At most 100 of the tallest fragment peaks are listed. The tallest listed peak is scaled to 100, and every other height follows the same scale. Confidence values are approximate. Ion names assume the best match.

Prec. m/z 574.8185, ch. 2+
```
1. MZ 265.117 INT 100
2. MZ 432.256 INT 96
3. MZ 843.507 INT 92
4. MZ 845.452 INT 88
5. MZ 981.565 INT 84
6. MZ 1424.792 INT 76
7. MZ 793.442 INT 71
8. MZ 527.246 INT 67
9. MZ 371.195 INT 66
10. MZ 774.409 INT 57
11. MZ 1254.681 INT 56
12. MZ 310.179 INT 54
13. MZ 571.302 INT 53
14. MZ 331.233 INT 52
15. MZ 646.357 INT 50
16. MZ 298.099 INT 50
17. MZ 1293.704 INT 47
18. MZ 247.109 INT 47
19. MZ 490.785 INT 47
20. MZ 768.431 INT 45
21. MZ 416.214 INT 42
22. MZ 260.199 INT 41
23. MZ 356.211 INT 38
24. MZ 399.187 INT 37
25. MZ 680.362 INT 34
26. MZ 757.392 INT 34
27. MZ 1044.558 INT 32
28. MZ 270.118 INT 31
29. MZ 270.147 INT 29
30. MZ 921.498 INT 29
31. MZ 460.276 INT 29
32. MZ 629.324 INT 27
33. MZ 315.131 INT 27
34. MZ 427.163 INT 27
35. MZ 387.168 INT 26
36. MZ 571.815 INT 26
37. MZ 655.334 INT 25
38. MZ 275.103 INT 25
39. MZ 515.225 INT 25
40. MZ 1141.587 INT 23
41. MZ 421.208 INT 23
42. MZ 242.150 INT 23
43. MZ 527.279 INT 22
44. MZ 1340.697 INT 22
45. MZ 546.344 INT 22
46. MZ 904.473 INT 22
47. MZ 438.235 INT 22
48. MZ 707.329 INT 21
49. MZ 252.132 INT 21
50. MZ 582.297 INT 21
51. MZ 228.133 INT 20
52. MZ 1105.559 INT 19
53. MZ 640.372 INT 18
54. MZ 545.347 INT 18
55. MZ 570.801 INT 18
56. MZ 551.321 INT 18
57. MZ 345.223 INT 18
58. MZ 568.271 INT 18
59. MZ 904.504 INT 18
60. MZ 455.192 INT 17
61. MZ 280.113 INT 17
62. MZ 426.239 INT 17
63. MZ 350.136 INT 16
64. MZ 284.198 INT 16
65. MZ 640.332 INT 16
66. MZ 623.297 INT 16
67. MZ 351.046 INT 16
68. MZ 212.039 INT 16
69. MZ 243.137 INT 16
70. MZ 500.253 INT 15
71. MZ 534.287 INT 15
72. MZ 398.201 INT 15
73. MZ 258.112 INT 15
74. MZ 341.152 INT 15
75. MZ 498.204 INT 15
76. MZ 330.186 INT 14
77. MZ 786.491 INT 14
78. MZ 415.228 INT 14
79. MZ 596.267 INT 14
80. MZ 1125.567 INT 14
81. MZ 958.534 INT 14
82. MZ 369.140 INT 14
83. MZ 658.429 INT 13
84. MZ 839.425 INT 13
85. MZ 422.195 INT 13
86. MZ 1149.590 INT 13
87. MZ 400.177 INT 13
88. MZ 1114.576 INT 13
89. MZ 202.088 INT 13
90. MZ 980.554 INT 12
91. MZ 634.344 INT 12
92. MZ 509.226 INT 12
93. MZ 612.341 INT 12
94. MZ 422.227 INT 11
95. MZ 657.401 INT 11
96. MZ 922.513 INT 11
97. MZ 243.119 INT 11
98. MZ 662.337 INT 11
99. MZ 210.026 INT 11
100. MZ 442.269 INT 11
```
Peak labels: b2 at 228.133 | y2 at 310.179 | y3-NH3 at 421.208 | y3 at 438.235 | y4-NH3 at 534.287 | y4 at 551.321 | y5 at 680.362 | y6 at 793.442 | y7-NH3 at 904.473 | y7 at 921.498
First choice: NLQLELQYK - 90%
PTMs: none; Molecular formula: C52H85N13O16; Share of listed intensity explained: 11%; Backbone bonds with an ion: 6 of 8; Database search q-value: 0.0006; Protein's organism: Saccharomyces cerevisiae; Neutral mass: 1147.622 Da

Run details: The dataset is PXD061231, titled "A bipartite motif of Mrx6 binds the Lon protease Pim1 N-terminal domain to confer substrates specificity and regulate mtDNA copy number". The sample derives from Saccharomyces cerevisiae. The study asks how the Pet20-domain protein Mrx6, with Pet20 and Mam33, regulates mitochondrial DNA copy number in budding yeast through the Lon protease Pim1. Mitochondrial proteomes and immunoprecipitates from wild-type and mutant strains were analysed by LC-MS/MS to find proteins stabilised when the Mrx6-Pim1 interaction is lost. Conditions of this sample: material: mitochondria. Enzyme used for proteolysis: trypsin. MS used: impact II. The software merged each recognised isotope cluster into one peak at charge 1.